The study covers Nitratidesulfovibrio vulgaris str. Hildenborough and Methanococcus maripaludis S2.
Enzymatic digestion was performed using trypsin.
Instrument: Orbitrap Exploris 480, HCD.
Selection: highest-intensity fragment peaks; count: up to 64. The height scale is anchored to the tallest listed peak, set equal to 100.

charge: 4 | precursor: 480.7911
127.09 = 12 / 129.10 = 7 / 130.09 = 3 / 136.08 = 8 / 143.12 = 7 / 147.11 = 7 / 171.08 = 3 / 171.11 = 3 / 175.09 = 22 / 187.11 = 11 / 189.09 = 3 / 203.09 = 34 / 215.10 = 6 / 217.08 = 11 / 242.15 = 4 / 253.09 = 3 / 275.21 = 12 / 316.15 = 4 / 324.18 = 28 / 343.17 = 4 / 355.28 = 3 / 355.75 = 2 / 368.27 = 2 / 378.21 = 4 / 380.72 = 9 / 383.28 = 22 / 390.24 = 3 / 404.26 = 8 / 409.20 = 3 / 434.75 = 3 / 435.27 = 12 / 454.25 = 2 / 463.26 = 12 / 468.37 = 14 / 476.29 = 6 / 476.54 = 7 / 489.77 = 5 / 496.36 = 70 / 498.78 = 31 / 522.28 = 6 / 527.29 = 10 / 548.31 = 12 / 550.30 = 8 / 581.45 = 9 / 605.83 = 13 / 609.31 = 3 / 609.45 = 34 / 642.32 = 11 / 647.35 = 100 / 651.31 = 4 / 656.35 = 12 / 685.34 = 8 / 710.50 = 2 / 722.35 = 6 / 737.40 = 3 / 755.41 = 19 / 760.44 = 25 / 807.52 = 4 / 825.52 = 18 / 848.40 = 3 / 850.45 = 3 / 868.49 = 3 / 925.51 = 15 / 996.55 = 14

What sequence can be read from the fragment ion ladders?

Given a precursor m/z of 480.7911 and a charge of 4+, the neutral mass equals 1919.135 Da.

Take water plus a proton (19.018) as the start and read the y series from the C-terminus:
y1 147.11: +128.09 = K
y2 275.21: +128.10 = K
y3 390.24: +115.03 = D
y4 527.29: +137.05 = H
y5 642.32: +115.03 = D
y6 755.41: +113.09 = L/I
y7 868.49: +113.08 = L/I
y8 925.51: +57.02 = G
y9 996.55: +71.04 = A
Intact peptide (MH+) less the final y ion: 923.59 = an open gap

The b ions, taken from the N-terminus, build up from a proton (1.007):
b 383.28: +382.27 = an open gap
b 496.36: +113.08 = L/I
b 609.45: +113.09 = L/I
b 710.50: +101.05 = T
b 825.52: +115.02 = D

Joining the ladders at b 825.52 and y 996.55: 99.08 = V

Together the steps give <gap 382.27>LLTDVAGLLDHDKK, with each open stretch written as its mass. Leu and Ile weigh the same, so both are written L.

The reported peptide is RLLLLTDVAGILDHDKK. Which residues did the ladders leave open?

382.27 = RLL (calculated 382.269)
Calculated mass 1919.120 Da; observed 1919.135 Da.

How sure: 99%
Ions assigned:
| m/z | ion |
|---|---|
| 127.09 | b2-17^2 |
| 129.10 | y1-18 |
| 130.09 | y1-17 |
| 143.12 | internal-VA-28 |
| 147.11 | y1 |
| 171.11 | internal-VA |
| 187.11 | y3-17^2 |
| 189.09 | internal-TD-28 |
| 215.10 | internal-DV |
| 217.08 | internal-TD |
| 242.15 | internal-AGI |
| 253.09 | internal-DH |
| 275.21 | y2 |
| 316.15 | internal-TDV |
| 355.28 | a3 |
| 355.75 | b6^2 |
| 378.21 | y6^2 |
| 383.28 | b3 |
| 390.24 | y3 |
| 404.26 | b7-18^2 |
| 434.75 | y7^2 |
| 463.26 | y8^2 |
| 468.37 | a4 |
| 476.29 | p-18^4 |
| 476.54 | p-17^4 |
| 489.77 | y9-18^2 |
| 496.36 | b4 |
| 498.78 | y9^2 |
| 527.29 | y4 |
| 548.31 | y10^2 |
| 581.45 | a5 |
| 605.83 | y11^2 |
| 609.45 | b5 |
| 642.32 | y5 |
| 656.35 | y12^2 |
| 710.50 | b6 |
| 737.40 | y6-18 |
| 755.41 | y6 |
| 807.52 | b7-18 |
| 825.52 | b7 |
| 868.49 | y7 |
| 925.51 | y8 |
| 996.55 | y9 |
Further peaks fit a co-eluting peptide: AMLPDLFR (2+, m/z 481.76): b2 203.09, y3 435.27, y4 550.30, y5 647.35, y6 760.44